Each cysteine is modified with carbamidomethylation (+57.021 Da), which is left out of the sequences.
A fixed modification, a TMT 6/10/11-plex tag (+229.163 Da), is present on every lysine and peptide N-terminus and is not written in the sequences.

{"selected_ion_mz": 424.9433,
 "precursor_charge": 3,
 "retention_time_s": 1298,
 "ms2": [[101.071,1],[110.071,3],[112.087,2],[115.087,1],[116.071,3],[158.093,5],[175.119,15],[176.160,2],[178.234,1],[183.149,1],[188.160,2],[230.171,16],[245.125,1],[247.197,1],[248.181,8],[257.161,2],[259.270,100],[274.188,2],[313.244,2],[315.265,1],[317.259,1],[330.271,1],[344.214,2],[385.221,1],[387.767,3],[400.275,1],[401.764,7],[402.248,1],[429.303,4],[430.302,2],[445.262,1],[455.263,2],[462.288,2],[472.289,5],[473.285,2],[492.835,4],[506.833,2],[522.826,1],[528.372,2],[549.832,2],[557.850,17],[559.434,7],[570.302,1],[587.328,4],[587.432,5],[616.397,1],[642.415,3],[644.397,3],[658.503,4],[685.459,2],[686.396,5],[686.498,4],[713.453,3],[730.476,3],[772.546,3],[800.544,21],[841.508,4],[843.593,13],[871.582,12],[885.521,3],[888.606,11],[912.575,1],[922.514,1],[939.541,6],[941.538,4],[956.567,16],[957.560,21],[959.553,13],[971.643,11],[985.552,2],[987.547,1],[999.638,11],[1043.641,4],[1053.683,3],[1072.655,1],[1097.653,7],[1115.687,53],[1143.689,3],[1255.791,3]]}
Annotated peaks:
m/z 175.12: y(1) +R
m/z 274.19: y(2) +V
m/z 402.25: y(3) +Q
m/z 473.29: y(4) +A
m/z 587.33: y(5) +N
m/z 686.40: y(6) +V
m/z 587.43: b(1) +K
m/z 686.50: b(2) +V
m/z 800.54: b(3) +N
m/z 871.58: b(4) +A
m/z 999.64: b(5) +Q
m/z 158.09: y(1)-NH3
m/z 257.16: y(2)-NH3
m/z 385.22: y(3)-NH3
m/z 570.30: y(5)-NH3
m/z 559.43: a(1)
m/z 658.50: a(2)
m/z 772.55: a(3)
m/z 971.64: a(5)
m/z 101.07: Q immonium
m/z 112.09: R-NH3 immonium
m/z 230.17: tag ion
Putative IDs:
- KVNAQVR (0.99)
Mods: only the fixed ones
Error: +0.1 ppm
Intensity explained: 27%
Bond coverage: 6 of 6
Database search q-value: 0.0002
Species: Bacillus subtilis
Observed mass: 1271.808 Da
Stretches of unproven order: none

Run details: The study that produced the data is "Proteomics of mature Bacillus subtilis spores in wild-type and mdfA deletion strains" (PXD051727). Material from Bacillus subtilis PY79 was analysed. Sample details: strain: PY79; material: mature spores; extract: high pH reversed-phase peptide fraction; fraction: 7. Proteins were subjected to digestion with trypsin. Acquired on Orbitrap Fusion.